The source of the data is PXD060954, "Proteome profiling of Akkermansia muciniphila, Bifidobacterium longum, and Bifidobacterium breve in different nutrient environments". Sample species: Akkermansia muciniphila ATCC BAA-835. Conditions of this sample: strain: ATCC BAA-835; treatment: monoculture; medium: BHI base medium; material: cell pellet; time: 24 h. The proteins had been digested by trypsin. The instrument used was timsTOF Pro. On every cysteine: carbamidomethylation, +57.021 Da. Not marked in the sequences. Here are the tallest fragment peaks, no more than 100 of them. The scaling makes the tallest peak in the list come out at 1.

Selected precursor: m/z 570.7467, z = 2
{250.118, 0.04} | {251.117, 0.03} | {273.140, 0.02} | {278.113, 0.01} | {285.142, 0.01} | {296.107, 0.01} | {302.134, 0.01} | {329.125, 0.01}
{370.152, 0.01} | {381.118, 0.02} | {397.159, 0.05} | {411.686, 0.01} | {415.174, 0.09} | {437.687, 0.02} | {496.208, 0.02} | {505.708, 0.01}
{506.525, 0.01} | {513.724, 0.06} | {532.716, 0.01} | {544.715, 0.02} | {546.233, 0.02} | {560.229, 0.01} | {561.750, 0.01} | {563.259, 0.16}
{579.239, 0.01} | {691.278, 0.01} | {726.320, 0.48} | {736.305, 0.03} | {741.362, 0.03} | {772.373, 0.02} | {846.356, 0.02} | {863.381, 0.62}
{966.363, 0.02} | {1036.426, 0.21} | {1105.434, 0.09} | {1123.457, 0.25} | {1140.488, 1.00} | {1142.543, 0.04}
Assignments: 563.259 -> y_4, 726.320 -> y_5, 863.381 -> y_6, 513.724 -> y_7 2+, 278.113 -> b_2, 415.174 -> b_3, 966.363 -> b_7, 546.233 -> y_4-NH3, 846.356 -> y_6-NH3, 397.159 -> b_3-H2O, 560.229 -> b_4-H2O, 250.118 -> a_2, 1140.488 -> parent
Best match: NYHYCVER
Estimated confidence: 0.99
Calculated monoisotopic mass: 1139.4818 Da
Matched intensity: 73%
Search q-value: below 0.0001
Precursor neutral mass: 1139.479 Da
Order not shown by the fragments: C5-E7